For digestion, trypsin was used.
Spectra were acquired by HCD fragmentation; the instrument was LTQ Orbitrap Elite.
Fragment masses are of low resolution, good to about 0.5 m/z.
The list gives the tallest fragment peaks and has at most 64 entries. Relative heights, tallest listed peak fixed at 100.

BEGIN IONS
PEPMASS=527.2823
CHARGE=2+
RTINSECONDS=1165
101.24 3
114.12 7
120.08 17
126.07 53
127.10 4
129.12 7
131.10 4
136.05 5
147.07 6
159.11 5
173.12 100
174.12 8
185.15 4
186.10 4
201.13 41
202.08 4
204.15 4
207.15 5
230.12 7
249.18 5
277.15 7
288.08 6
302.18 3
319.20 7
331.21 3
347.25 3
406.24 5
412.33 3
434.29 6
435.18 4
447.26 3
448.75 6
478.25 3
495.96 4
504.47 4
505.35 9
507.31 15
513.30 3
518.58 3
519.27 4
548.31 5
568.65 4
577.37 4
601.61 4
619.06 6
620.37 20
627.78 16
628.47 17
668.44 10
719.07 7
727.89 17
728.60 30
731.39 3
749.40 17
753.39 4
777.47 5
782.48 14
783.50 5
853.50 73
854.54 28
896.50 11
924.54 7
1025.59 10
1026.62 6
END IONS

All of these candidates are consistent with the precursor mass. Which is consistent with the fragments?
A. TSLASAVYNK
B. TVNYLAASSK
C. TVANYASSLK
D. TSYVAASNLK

C, sequence TVANYASSLK.

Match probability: 99%
Fragment matches: 147.07 = y1, 347.25 = y3, 434.29 = y4, 505.35 = y5, 668.44 = y6, 782.48 = y7, 853.50 = y8, 201.13 = b2, 620.37 = b6, 129.12 = y1-H2O, 777.47 = b8-NH3, 173.12 = a2, 136.05 = imm(Y), 783.50 = y7 isotope, 854.54 = y8 isotope